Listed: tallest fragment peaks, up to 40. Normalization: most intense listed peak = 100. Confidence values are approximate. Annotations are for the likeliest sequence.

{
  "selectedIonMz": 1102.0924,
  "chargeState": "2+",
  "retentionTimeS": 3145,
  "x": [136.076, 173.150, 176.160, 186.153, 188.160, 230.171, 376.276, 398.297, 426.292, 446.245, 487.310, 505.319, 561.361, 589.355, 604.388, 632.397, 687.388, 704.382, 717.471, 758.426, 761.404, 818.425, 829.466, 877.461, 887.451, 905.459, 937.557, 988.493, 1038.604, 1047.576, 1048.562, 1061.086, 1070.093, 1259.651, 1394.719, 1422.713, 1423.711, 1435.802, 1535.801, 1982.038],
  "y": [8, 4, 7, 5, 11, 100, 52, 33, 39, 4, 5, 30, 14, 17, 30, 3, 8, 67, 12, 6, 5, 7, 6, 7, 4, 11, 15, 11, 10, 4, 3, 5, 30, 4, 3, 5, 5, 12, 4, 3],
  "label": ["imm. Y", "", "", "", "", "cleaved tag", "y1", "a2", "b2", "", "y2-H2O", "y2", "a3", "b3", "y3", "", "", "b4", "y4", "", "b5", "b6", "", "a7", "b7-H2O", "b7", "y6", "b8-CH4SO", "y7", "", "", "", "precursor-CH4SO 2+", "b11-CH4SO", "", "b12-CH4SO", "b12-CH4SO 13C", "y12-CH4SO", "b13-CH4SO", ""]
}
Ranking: {"(tmt)-PVYDGGSM(ox)ITGYIVEK(tmt)": "very strong, 99%"}
PTMs: a TMT 6/10/11-plex tag on the N-terminus, oxidation on M8 and a TMT 6/10/11-plex tag on K16
Chemical formula: C94[13C]8H161N19[15N]2O30S
Theoretical neutral mass: 2202.1648 Da
Precursor error: +2.5 ppm
Intensity explained: 88%
Cleavages seen: 12 of 15
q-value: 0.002
Protein's organism: Mus musculus

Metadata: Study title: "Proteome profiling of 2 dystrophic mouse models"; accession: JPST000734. The sample analysed here came from Mus musculus. The sample: strain: C57BL/6 background; material: tibialis anterior muscle; health: mixed: healthy and Duchenne muscular dystrophy models; time: 16 weeks of age; multiplexed genotypes: wild type, mdx, mdx52 (3 mice each); fraction: IEF fraction 41. Digestion protease: trypsin. The mass spectrometer used was Q Exactive, with HCD as the fragmentation method.